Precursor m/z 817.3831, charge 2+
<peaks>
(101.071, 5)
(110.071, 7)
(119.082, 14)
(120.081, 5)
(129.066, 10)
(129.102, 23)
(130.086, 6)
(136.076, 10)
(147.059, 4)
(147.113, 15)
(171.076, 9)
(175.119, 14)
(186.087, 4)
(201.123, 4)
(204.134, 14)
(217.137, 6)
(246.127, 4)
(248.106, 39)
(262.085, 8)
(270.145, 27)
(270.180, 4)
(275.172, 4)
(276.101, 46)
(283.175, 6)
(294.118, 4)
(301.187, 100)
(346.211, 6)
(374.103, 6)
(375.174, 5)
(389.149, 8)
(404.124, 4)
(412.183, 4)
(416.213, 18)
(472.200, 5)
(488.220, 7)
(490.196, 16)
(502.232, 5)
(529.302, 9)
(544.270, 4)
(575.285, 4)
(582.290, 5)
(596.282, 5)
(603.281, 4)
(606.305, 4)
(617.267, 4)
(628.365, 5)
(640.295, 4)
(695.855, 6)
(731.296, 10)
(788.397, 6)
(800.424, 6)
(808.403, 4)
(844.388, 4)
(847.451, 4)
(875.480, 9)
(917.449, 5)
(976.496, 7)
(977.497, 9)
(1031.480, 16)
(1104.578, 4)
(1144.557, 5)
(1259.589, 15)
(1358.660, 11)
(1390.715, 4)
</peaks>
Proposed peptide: TC[Propionamide]VDINEC[Carbamidomethyl]VLDPGK [75%]; alternatively another sequence or form [25%]
Ion assignments: 129.102: y(1)-H2O, 130.086: y(1)-NH3, 147.113: y(1), 204.134: y(2), 248.106: a(2), 276.101: b(2), 283.175: y(3)-H2O, 301.187: y(3), 389.149: int. C[Propionamide]VD, 404.124: int. NEC[Carbamidomethyl], 416.213: y(4), 472.200: int. DINE, 488.220: int. C[Carbamidomethyl]VLD, 490.196: b(4), 502.232: int. C[Propionamide]VDI, 529.302: y(5), 575.285: a(5), 603.281: b(5), 628.365: y(6), 788.397: y(7), 1031.480: y(9), 1144.557: y(10), 1259.589: y(11), 1358.660: y(12)

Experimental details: Sampled organism(s): Mus musculus. Experimental condition: genotype: wild type; material: skeletal muscle; extract: integral membrane fraction (carbonate-extracted); time: adult. Protease used: trypsin.